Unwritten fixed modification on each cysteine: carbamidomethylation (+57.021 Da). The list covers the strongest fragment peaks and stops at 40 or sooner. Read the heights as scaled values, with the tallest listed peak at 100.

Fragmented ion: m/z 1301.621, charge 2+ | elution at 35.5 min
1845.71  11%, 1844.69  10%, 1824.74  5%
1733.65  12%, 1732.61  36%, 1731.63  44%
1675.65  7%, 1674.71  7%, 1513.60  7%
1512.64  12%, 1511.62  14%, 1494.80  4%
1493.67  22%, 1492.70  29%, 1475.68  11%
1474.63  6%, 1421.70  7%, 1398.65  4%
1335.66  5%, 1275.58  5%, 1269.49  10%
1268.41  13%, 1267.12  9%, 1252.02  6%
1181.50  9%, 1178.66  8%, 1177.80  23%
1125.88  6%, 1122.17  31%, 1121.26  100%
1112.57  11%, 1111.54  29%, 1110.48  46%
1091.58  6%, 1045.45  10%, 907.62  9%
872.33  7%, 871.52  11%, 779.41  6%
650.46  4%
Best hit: TFLPEGLIGYNESAPAYEYNPEK - 0.99
Calculated monoisotopic mass: 2601.2275 Da
Matched intensity: 79%
Bond coverage: 11 of 22
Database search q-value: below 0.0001
From protein: ABC transporter substrate-binding protein (B2M23_13675, A0AAC9QVZ9)
Position in protein: 332-354
Organism: Eubacterium limosum
What each peak is: y5+ 650.46; y6+ 779.41; b8+ 871.52; b8+ isotope 872.33; b10+ 1091.58; y9+ 1110.48; y9+ isotope 1111.54; y20++ 1121.26; y21++ 1177.80; y10+ 1181.50; y11+ 1268.41; y11+ isotope 1269.49; b13+ 1421.70; b14-H2O+ 1474.63; b14-NH3+ 1475.68; b14+ 1492.70; b14+ isotope 1493.67; y13+ 1511.62; y13+ isotope 1512.64; y14+ 1674.71; y14+ isotope 1675.65; y15+ 1731.63; y15+ isotope 1732.61; y16+ 1844.69; y16+ isotope 1845.71

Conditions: In terms of species, the sample is from Eubacterium limosum. Sample details: strain: ATCC 8486; genome: CP019962.1; material: cells; treatment: gamma-butyrobetaine as growth substrate; dose: 50 mM; medium: defined anaerobic low salt medium. The protease here was trypsin. The instrument in this experiment was Orbitrap Fusion. Fragments were measured at unit resolution, so match them within 0.5 m/z.